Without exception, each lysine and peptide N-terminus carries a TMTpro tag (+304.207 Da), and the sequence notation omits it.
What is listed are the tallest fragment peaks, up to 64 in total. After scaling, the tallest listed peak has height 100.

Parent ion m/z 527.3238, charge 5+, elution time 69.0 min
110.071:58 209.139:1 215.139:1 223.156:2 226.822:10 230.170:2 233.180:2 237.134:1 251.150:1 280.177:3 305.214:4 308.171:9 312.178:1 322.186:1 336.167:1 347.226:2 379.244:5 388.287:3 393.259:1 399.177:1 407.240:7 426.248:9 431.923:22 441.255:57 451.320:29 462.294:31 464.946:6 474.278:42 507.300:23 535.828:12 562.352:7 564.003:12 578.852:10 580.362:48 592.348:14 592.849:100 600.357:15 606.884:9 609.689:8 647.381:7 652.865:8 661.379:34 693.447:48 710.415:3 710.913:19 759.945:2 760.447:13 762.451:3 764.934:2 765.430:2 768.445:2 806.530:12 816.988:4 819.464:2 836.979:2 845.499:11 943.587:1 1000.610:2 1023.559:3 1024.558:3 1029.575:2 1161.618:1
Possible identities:
- AKDFNHVVIGHILEK, probability 0.90
Modified residues: only the fixed ones
Molecular formula: C103[13C]21H201N25[15N]6O30
Cleavages seen: 12 of 14
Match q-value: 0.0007
From protein: Phenylalanine--tRNA ligase beta subunit (pheT, Q6MMJ1)
Protein's organism: Bdellovibrio bacteriovorus
Measured neutral mass: 2631.583 Da
What each peak is: 110.071 = immonium H, 209.139 = internal-HV-CO, 223.156 = internal-HI-CO, 237.134 = internal-HV, 251.150 = internal-HI, 305.214 = intact tag, 308.171 = internal-IGH, 347.226 = y3²⁺, 399.177 = internal-FNH, 407.240 = internal-VIGH, 441.255 = b6³⁺, 451.320 = y1, 462.294 = b3²⁺, 474.278 = b7³⁺, 507.300 = b8³⁺, 535.828 = b4²⁺, 562.352 = y2-H2O, 564.003 = b10³⁺, 580.362 = y2, 592.849 = b5²⁺, 606.884 = y8²⁺, 609.689 = b11³⁺, 647.381 = b12³⁺, 652.865 = b6-NH3²⁺, 661.379 = b6²⁺, 693.447 = y3, 710.913 = b7²⁺, 760.447 = b8²⁺, 806.530 = y4, 816.988 = b9²⁺, 836.979 = b10-NH3²⁺, 845.499 = b10²⁺, 943.587 = y5, 1000.610 = y6

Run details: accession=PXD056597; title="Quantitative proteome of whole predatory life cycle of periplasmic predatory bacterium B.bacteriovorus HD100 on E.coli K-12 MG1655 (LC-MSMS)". The sample under study is from Bdellovibrio bacteriovorus HD100. Sample details: strain: HD100 and K-12 MG1655; material: cell pellet; genotype: wild type; medium: Ca/HEPES buffer. Protein cleavage by trypsin. MS/MS acquired on Orbitrap Fusion Lumos.